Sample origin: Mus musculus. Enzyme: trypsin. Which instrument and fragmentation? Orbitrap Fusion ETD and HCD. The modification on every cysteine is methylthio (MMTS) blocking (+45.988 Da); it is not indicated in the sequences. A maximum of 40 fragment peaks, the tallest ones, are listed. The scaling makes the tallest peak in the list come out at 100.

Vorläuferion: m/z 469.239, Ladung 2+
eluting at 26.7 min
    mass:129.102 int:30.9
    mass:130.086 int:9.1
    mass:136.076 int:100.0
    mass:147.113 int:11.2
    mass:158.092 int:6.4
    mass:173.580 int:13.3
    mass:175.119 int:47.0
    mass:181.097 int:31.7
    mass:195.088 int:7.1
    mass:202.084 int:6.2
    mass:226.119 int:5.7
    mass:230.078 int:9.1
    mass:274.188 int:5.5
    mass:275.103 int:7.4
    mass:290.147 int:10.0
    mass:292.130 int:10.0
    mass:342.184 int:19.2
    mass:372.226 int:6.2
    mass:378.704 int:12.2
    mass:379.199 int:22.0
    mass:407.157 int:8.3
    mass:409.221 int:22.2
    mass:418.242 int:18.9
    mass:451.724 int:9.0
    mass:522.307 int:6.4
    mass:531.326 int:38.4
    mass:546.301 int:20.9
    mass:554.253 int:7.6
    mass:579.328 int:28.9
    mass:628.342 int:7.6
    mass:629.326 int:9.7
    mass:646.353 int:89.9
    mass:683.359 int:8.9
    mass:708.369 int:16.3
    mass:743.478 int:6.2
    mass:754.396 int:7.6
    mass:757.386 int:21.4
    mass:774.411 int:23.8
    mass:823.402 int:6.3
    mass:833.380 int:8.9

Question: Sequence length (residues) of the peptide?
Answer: The peptide is 7 residues long.

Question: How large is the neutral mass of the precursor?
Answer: M = (m/z − 1.00728) × 2 = 936.463 Da.

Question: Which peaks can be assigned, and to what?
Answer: {"136.076": "imm(Y)", "646.353": "y5", "175.119": "y1", "531.326": "y4", "774.411": "y6", "379.199": "y6-NH3^2", "757.386": "y6-NH3", "418.242": "y3", "378.704": "y6-H2O^2", "290.147": "y2", "292.130": "b2", "629.326": "y5-NH3", "407.157": "b3", "628.342": "y5-H2O", "275.103": "b2-NH3", "158.092": "y1-NH3"}

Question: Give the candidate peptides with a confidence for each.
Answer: {"YQDLKDR": "99%"}

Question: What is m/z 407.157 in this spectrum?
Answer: The signal at m/z 407.157 corresponds to b3, namely the first 3 residues (YQD), charge 1+.

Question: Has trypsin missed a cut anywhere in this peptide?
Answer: Missed cleavage count: 1; located after K5.

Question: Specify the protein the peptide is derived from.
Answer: Mesencephalic astrocyte-derived neurotrophic factor (Manf, Q9CXI5), residues 38 to 44.

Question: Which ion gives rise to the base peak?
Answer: Ion: imm(Y). m/z: 136.076. Corresponds to the immonium ion of tyrosine.